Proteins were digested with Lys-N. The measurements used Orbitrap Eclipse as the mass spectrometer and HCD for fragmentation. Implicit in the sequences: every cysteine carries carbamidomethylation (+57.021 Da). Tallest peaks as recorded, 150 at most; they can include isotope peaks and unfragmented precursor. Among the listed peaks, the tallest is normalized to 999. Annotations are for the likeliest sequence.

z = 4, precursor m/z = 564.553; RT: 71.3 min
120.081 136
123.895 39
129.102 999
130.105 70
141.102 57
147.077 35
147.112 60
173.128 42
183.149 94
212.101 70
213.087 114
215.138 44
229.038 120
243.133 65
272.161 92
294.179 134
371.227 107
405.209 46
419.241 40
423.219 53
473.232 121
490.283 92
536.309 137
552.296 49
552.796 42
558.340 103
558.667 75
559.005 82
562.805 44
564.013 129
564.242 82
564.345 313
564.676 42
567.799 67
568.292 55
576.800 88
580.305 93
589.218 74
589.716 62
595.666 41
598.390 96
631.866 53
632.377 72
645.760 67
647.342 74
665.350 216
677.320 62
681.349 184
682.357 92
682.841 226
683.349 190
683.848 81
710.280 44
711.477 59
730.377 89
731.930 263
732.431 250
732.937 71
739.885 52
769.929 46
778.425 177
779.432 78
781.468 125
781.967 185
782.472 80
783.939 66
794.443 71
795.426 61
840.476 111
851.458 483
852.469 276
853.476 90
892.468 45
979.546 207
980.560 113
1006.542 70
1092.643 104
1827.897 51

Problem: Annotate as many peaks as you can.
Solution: 120.08: immonium F; 129.10: y1-H2O; 130.11: y1-H2O iso1; 147.11: y1; 294.18: y2; 405.21: y3-H2O; 423.22: y3; 473.23: b4; 536.31: y4; 552.30: y9^2+; 552.80: y9^2+ iso1; 567.80: b11-H2O^2+; 568.29: b11-NH3^2+; 576.80: b11^2+; 647.34: y5-H2O; 665.35: y5; 682.84: b13^2+; 730.38: b14-H2O^2+; 778.43: y6; 779.43: y6 iso1; 1006.54: y8

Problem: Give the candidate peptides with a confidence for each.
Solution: {"KTQDPAKAPNTPDILEIEFK": "99%"}
Likely interfering peptide: KVSIAVIKGLTYLRE, charge 3, m/z 564.01; its peaks: 580.31: y4; 598.39: b6; 681.35: y5; 711.48: b7; 851.46: y7; 979.55: y8